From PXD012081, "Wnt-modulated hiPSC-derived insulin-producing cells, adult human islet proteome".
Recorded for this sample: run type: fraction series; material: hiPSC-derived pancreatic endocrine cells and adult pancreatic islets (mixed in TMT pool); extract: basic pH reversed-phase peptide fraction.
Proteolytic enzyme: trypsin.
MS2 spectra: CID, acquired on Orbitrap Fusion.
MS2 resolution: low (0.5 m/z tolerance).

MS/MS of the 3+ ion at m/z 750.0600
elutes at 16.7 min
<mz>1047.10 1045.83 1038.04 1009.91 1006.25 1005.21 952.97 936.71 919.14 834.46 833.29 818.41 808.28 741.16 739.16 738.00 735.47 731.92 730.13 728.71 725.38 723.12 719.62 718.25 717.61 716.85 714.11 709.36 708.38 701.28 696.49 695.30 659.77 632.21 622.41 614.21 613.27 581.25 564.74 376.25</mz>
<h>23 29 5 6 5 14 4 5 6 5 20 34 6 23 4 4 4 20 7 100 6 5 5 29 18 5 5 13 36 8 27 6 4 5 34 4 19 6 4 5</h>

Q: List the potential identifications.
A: (tmt)-GGPGDTGK(tmt)DGDAEQEK(tmt) (prob. 0.99)

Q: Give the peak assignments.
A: 376.25 y1, 564.74 b8^2, 613.27 b5, 614.21 b5 iso1, 622.41 b9^2, 708.38 b11^2, 714.11 b6, 808.28 b13^2, 818.41 y11^2, 833.29 y5, 834.46 y5 iso1, 952.97 y14^2, 1005.21 y7, 1006.25 y7 iso1